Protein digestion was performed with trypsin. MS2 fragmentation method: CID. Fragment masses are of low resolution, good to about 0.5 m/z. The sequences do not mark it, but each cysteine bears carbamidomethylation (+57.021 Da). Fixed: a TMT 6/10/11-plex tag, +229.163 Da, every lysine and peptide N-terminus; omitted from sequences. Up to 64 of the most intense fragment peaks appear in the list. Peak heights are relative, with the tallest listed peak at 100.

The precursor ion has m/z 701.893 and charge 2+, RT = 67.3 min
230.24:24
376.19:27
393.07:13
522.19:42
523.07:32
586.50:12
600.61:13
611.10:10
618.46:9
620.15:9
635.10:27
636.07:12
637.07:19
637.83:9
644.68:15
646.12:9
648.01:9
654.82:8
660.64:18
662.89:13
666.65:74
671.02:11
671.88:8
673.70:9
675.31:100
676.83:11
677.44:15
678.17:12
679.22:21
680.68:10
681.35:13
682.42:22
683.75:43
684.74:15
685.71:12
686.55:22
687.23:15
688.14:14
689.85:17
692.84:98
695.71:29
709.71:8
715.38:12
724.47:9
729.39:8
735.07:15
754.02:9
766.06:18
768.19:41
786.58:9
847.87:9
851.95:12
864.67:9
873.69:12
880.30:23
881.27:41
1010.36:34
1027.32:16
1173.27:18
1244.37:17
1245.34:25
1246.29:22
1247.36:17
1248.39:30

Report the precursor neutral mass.
1401.771 Da, found by subtracting 1.00728 from the m/z and multiplying the difference by 2.

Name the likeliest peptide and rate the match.
YEIMNFK
Probability: 98%

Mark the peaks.
376.19 = y1 | 393.07 = b1 | 522.19 = b2 | 620.15 = y3-17 | 635.10 = b3 | 636.07 = b3 M+1 | 637.07 = y3 | 692.84 = precursor-18^2 | 766.06 = b4 | 768.19 = y4 | 880.30 = b5 | 881.27 = y5 | 1010.36 = y6 | 1027.32 = b6

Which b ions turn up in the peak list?
b1, b2, b3, b4, b5 and b6.

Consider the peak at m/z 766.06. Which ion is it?
The ion at m/z 766.06 is b4, corresponding to the first 4 residues (YEIM), charge 1+.

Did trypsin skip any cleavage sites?
No.

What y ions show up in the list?
y1, y3, y4, y5 and y6.